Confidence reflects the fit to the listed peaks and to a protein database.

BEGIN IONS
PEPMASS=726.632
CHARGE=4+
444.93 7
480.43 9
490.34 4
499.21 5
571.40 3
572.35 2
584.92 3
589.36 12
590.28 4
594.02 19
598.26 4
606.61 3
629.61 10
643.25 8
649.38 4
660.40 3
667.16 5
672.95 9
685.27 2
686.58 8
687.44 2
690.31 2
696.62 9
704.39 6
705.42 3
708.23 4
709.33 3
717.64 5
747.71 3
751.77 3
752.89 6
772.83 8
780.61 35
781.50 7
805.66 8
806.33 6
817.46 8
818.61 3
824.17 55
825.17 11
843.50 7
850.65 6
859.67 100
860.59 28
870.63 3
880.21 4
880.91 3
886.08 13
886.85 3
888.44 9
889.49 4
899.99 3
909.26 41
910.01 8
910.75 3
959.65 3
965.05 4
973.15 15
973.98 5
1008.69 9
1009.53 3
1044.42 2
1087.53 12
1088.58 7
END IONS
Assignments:
* 824.17 = y14++
* 859.67 = y15++ +A
* 909.26 = y16++ +V
* 973.15 = y17++ +Q
* 1008.69 = y18++ +A
* 696.62 = y19+++ +A
* 772.83 = y21+++ +DI
* 886.08 = y24+++ +QLV
* 490.34 = b4
* 589.36 = b5 +V
* 704.39 = b6 +D
* 817.46 = b7 +I
* 888.44 = b8 +A
* 959.65 = b9 +A
* 480.43 = b9++
* 1087.53 = b10 +Q
* 594.02 = b11++ +V
* 629.61 = b12++ +A
* 672.95 = b13++ or y18+++
* 780.61 = y6 or y13++
* 590.28 = b5 13C
* 705.42 = b6 13C
* 818.61 = b7 13C
* 889.49 = b8 13C
* 1088.58 = b10 13C
Candidate sequences:
  FTQLVDIAAQVASGMGYLEENKLIHR, 0.99
Elemental formula: C129H207N35O39S | Calculated monoisotopic mass: 2902.5011 Da | Matched intensity: 67% | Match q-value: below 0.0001

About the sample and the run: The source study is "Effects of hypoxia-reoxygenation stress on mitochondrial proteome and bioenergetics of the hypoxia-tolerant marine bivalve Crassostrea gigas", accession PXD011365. Organism(s): Magallana gigas. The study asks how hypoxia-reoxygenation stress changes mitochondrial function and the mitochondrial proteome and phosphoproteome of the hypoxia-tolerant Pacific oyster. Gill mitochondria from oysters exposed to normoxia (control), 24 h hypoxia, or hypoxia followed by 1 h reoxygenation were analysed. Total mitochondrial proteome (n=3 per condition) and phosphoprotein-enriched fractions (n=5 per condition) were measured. Recorded for this sample: material: gill mitochondria; extract: phosphoprotein-enriched mitochondrial proteins. Peptides were generated by digestion with trypsin. Fragments were measured at unit resolution, so match them within 0.5 m/z.